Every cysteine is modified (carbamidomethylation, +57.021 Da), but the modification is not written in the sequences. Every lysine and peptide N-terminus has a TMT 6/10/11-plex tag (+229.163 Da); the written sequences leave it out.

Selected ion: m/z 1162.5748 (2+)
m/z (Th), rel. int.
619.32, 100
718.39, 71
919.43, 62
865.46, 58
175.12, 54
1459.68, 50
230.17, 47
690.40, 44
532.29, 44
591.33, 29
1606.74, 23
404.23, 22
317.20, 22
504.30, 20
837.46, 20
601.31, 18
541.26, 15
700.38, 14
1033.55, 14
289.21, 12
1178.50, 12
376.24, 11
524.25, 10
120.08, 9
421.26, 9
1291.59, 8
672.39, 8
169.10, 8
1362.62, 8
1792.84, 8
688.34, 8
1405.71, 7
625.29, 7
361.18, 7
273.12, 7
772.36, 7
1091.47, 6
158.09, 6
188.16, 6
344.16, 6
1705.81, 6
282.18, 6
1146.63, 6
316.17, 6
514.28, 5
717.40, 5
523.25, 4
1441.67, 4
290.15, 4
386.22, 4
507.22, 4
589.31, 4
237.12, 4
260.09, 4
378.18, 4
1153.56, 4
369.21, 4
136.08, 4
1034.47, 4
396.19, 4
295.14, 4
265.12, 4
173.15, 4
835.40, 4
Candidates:
1. SSQSVFPALSGDFFTYADR [99%]
PTMs: only the fixed ones; Elemental formula: C103[13C]4H155N24[15N]O33; Error: +1.2 ppm; Explained intensity: 95%; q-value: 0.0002; Source protein: Alpha-mannosidase 2 (Man2a1, P27046); Position in protein: 480-498; Protein's organism: Mus musculus; Residues whose order the peaks leave open: G11-D12
Annotated peaks:
* 619.32 = b4
* 718.39 = b5
* 919.43 = y7
* 865.46 = b6
* 175.12 = y1
* 1459.68 = y13
* 230.17 = tag ion
* 690.40 = a5
* 532.29 = b3
* 591.33 = a4
* 1606.74 = y14
* 404.23 = b2
* 317.20 = b1
* 504.30 = a3
* 837.46 = a6
* 601.31 = b4-H2O
* 541.26 = internal-PALSGD
* 700.38 = b5-H2O
* 1033.55 = b8
* 289.21 = a1
* 1178.50 = y10
* 376.24 = a2
* 524.25 = y4
* 120.08 = imm. F
* 1291.59 = y11
* 169.10 = internal-PA
* 1362.62 = y12
* 1792.84 = y16
* 1405.71 = b12
* 625.29 = y5
* 361.18 = y3
* 273.12 = y2-NH3
* 772.36 = y6
* 1091.47 = y9
* 158.09 = y1-NH3
* 344.16 = y3-NH3
* 1705.81 = y15
* 282.18 = internal-PAL
* 1146.63 = b9
* 316.17 = internal-FPA
* 514.28 = b3-H2O
* 1441.67 = y13-H2O
* 290.15 = y2
* 386.22 = b2-H2O
* 507.22 = y4-NH3
* 237.12 = internal-TY-CO
* 260.09 = internal-SGD
* 378.18 = internal-FFT-H2O
* 1153.56 = p-H2O++
* 369.21 = internal-PALS
* 136.08 = imm. Y
* 396.19 = internal-FFT
* 295.14 = internal-FF
* 265.12 = internal-TY

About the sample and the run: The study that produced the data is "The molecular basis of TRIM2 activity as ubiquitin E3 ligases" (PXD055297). Organisms in this study: Homo sapiens and Mus musculus. The sample: method: TMT isobaric labelling, high pH reversed-phase fractionation, nanoLC-MS/MS DDA; fraction: fraction 3. The peptides result from digestion with trypsin. Spectra were acquired by HCD fragmentation.